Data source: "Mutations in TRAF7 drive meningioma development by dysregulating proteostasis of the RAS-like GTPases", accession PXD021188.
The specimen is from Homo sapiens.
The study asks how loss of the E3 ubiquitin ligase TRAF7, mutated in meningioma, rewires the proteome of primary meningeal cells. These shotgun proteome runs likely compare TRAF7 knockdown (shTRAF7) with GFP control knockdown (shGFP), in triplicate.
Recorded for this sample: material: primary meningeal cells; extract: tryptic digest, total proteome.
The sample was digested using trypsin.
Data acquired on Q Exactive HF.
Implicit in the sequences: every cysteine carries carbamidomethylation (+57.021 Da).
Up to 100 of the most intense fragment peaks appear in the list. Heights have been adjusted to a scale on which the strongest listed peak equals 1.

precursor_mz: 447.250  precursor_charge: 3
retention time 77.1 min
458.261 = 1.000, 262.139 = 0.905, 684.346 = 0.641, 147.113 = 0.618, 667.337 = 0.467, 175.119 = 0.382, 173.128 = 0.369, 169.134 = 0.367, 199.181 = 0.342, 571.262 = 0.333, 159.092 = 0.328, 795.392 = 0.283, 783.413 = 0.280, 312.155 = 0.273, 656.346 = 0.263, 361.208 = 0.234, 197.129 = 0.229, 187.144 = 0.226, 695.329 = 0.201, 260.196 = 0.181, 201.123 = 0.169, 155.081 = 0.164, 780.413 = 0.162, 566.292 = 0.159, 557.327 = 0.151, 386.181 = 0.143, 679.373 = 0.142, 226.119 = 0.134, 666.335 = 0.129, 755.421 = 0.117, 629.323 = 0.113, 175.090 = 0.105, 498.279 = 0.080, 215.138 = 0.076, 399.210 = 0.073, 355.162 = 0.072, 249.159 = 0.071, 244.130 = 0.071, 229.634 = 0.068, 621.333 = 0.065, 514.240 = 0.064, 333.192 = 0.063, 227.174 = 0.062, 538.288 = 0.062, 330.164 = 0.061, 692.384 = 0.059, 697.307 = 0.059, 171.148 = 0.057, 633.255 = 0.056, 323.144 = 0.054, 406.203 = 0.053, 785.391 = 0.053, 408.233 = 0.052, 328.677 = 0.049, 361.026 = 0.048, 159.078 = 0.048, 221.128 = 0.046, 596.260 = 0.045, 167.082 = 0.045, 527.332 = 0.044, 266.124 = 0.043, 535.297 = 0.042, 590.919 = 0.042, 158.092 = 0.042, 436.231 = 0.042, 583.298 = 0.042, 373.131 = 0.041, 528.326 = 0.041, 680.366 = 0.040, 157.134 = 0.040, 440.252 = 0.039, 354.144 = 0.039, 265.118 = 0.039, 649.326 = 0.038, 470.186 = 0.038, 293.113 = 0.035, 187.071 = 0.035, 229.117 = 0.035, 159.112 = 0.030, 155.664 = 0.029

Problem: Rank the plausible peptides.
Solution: {"TFHGAGLVVPVDK": "confident"}

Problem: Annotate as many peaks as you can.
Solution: y4 = 458.261, y2 = 262.139, b7 = 684.346, y1 = 147.113, b6 = 571.262, b8 = 783.413, int(PVD) = 312.155, a7 = 656.346, y3 = 361.208, y5 = 557.327, b3 = 386.181, b7-H2O = 666.335, a8 = 755.421, y2-H2O = 244.130, y4(2+) = 229.634, b5 = 514.240, int(HGAG) = 323.144, a2 = 221.128, int(HGA) = 266.124, y4-H2O = 440.252

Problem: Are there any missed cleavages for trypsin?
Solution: No missed cleavages.